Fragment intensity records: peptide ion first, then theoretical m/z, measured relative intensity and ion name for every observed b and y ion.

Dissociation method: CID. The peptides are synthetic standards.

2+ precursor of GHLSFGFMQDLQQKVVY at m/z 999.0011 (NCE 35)
281.150 1 (y2)
308.172 4 (b3)
380.218 1 (y3)
395.204 3 (b4)
439.205 1 (b8++)
503.234 1 (b9++)
508.313 5 (y4)
542.272 5 (b5)
560.803 1 (y9++)
599.294 5 (b6)
617.290 1 (b11++)
626.324 1 (y10++)
636.372 4 (y5)
681.319 1 (b12++)
699.858 1 (y11++)
728.369 4 (y12++)
745.348 7 (b13++)
746.362 18 (b7)
764.430 4 (y6)
809.396 13 (b14++)
845.419 20 (y14++)
858.930 100 (b15++)
877.403 23 (b8)
877.514 23 (y7)
908.464 4 (b16++)
970.490 1 (y16++)
1005.461 10 (b9)
1120.488 22 (b10)
1120.600 22 (y9)
1233.572 22 (b11)
1251.640 8 (y10)
1361.631 23 (b12)
1398.709 3 (y11)
1455.730 11 (y12)
1489.689 17 (b13)
1602.798 4 (y13)
1617.784 2 (b14)
1689.830 9 (y14)
1716.853 1 (b15)
1802.915 4 (y15)

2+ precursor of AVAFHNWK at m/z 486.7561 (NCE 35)
147.113 1 (y1)
171.113 13 (b2)
242.150 10 (b3)
292.651 4 (y4++)
333.192 3 (y2)
366.185 9 (y5++)
389.218 2 (b4)
401.703 100 (y6++)
413.703 1 (b7++)
447.235 11 (y3)
451.238 14 (y7++)
526.277 6 (b5)
584.294 23 (y4)
640.320 4 (b6)
731.362 26 (y5)
802.399 58 (y6)
826.399 6 (b7)
901.468 1 (y7)

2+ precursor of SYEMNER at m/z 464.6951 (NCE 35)
175.119 3 (y1)
251.103 39 (b2)
275.126 1 (y4++)
304.162 2 (y2)
339.647 3 (y5++)
380.145 16 (b3)
418.204 12 (y3)
421.179 5 (y6++)
511.186 4 (b4)
549.245 34 (y4)
625.229 1 (b5)
678.288 100 (y5)
754.271 1 (b6)
841.351 1 (y6)

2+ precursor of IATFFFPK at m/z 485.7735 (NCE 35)
147.113 1 (y1)
185.128 21 (b2)
244.166 3 (y2)
286.176 5 (b3)
343.189 1 (y5++)
391.234 6 (y3)
393.713 13 (y6++)
429.231 1 (y7++)
433.245 2 (b4)
538.302 12 (y4)
580.313 4 (b5)
685.371 14 (y5)
727.381 2 (b6)
786.419 100 (y6)
824.434 1 (b7)
857.456 10 (y7)

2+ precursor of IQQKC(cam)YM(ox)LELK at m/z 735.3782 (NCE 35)
242.150 27 (b2)
260.197 31 (y2)
325.183 2 (y5++)
329.671 1 (b5++)
370.208 19 (b3)
389.239 6 (y3)
411.202 1 (b6++)
484.720 1 (b7++)
486.730 1 (y7++)
498.303 5 (b4)
502.324 15 (y4)
541.262 6 (b8++)
550.778 6 (y8++)
614.807 20 (y9++)
649.359 16 (y5)
658.334 17 (b5)
662.325 11 (b10++)
678.836 21 (y10++)
812.422 31 (y6)
821.397 13 (b6)
968.433 12 (b7)
972.453 100 (y7)
1081.517 14 (b8)
1100.548 57 (y8)
1210.559 49 (b9)
1228.606 62 (y9)
1323.644 24 (b10)

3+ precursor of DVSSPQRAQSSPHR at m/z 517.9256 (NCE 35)
175.119 1 (y1)
205.119 1 (y3++)
215.103 8 (b2)
248.635 1 (y4++)
292.151 1 (y5++)
302.135 2 (b3)
312.178 1 (y2)
356.180 1 (y6++)
385.693 1 (b7++)
389.167 4 (b4)
391.699 1 (y7++)
409.231 2 (y3)
421.212 1 (b8++)
469.749 1 (y8++)
485.241 3 (b9++)
486.219 1 (b5)
496.263 1 (y4)
528.757 1 (b10++)
533.779 1 (y9++)
572.273 1 (b11++)
582.305 26 (y10++)
583.295 6 (y5)
614.278 1 (b6)
625.821 14 (y11++)
669.337 100 (y12++)
689.329 1 (b13++)
711.353 1 (y6)
718.871 1 (y13++)
770.379 1 (b7)
782.390 1 (y7)
841.416 1 (b8)
969.475 1 (b9)
1143.539 1 (b11)
1163.603 1 (y10)
1240.592 1 (b12)

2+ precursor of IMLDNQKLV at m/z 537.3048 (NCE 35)
231.170 9 (y2)
244.166 1 (y4++)
245.132 29 (b2)
358.216 7 (b3)
359.265 7 (y3)
415.243 12 (y7++)
422.223 16 (b7++)
473.243 9 (b4)
478.765 100 (b8++)
480.763 9 (y8++)
487.324 16 (y4)
587.286 2 (b5)
601.367 12 (y5)
715.344 8 (b6)
716.394 27 (y6)
829.478 89 (y7)
843.439 45 (b7)
956.523 19 (b8)
960.518 6 (y8)

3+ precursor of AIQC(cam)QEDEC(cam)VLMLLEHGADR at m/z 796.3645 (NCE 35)
278.135 1 (y5++)
313.187 4 (b3)
342.657 1 (y6++)
361.183 1 (y3)
399.199 2 (y7++)
418.204 3 (y4)
455.741 3 (y8++)
473.218 4 (b4)
521.261 2 (y9++)
555.263 3 (y5)
577.803 4 (y10++)
601.276 3 (b5)
627.337 2 (y11++)
684.306 5 (y6)
707.352 5 (y12++)
730.319 6 (b6)
771.874 13 (y13++)
829.387 25 (y14++)
845.346 1 (b7)
893.909 41 (y15++)
910.474 1 (y8)
957.938 28 (y16++)
974.388 1 (b8)
985.444 2 (b16++)
1013.955 1 (b17++)
1037.953 100 (y17++)
1041.515 1 (y9)
1101.982 37 (y18++)
1106.987 4 (b19++)
1134.419 1 (b9)
1154.599 1 (y10)
1158.525 1 (y19++)
1233.487 1 (b10)
1253.667 1 (y11)
1346.572 1 (b11)
1413.698 1 (y12)
1477.612 1 (b12)
1542.740 1 (y13)
1590.696 1 (b13)
1657.767 1 (y14)
1703.780 1 (b14)

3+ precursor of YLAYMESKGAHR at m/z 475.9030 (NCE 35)
175.119 1 (y1)
192.111 1 (y3++)
220.622 1 (y4++)
277.155 9 (b2)
284.669 1 (y5++)
312.178 1 (y2)
328.185 2 (y6++)
348.192 2 (b3)
383.215 1 (y3)
392.707 1 (y7++)
440.236 2 (y4)
458.227 3 (y8++)
493.736 1 (b8++)
511.255 1 (b4)
522.247 1 (b9++)
539.759 10 (y9++)
557.766 1 (b10++)
568.331 1 (y5)
575.277 100 (y10++)
626.295 1 (b11++)
631.819 8 (y11++)
642.296 1 (b5)
655.363 1 (y6)
771.338 1 (b6)
784.406 1 (y7)
858.370 1 (b7)
915.447 1 (y8)
986.465 1 (b8)
1078.510 1 (y9)
1114.524 1 (b10)

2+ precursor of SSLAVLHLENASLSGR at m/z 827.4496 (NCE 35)
232.140 1 (y2)
288.155 3 (b3)
319.172 4 (y3)
359.193 8 (b4)
411.248 1 (b8++)
417.209 1 (y8++)
432.257 4 (y4)
458.261 8 (b5)
519.289 9 (y5)
542.281 16 (y10++)
568.309 1 (b11++)
571.345 6 (b6)
590.326 9 (y6)
598.823 13 (y11++)
611.825 1 (b12++)
648.357 12 (y12++)
668.367 1 (b13++)
683.875 14 (y13++)
704.369 24 (y7)
708.404 24 (b7)
711.883 1 (b14++)
740.394 11 (b15++)
740.418 11 (y14++)
783.934 3 (y15++)
821.488 4 (b8)
833.411 28 (y8)
946.495 63 (y9)
950.531 12 (b9)
1064.573 5 (b10)
1083.554 100 (y10)
1135.611 9 (b11)
1196.638 58 (y11)
1222.643 3 (b12)
1295.707 10 (y12)
1335.727 3 (b13)
1366.744 3 (y13)
1422.759 1 (b14)
1479.780 1 (b15)
1479.828 1 (y14)
1566.860 1 (y15)